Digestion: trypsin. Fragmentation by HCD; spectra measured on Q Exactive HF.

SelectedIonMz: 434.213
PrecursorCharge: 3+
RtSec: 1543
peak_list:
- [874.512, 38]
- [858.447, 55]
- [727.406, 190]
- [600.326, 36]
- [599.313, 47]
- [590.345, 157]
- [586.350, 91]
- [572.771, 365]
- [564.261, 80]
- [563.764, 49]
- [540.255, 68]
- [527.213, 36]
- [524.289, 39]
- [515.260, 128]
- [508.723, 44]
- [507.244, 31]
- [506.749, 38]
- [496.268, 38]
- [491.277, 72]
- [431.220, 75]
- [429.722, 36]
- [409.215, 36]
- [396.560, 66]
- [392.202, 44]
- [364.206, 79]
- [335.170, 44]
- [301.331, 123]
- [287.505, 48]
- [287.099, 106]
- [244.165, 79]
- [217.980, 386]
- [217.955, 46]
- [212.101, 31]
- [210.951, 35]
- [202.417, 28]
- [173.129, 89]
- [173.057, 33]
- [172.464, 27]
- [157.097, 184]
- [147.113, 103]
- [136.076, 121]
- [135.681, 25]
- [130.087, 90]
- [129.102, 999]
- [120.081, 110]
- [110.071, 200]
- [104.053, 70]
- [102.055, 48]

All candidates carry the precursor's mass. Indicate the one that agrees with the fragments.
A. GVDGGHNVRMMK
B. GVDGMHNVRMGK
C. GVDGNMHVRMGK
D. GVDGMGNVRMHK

C.

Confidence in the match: almost certain
What each peak is: 147.113 y1 +K, 335.170 y3 +MG, 491.277 y4 +R, 590.345 y5 +V, 727.406 y6 +H, 364.206 y6²⁺, 858.447 y7 +M, 429.722 y7²⁺, 515.260 y9²⁺ +GN, 572.771 y10²⁺ +D, 157.097 b2 +GV, 130.087 y1-NH3, 506.749 y9-NH3²⁺, 563.764 y10-H2O²⁺, 564.261 y10-NH3²⁺, 540.255 b10-H2O²⁺, 129.102 a2, 173.057 DG internal, 287.099 DGN internal, 104.053 imm(M), 110.071 imm(H)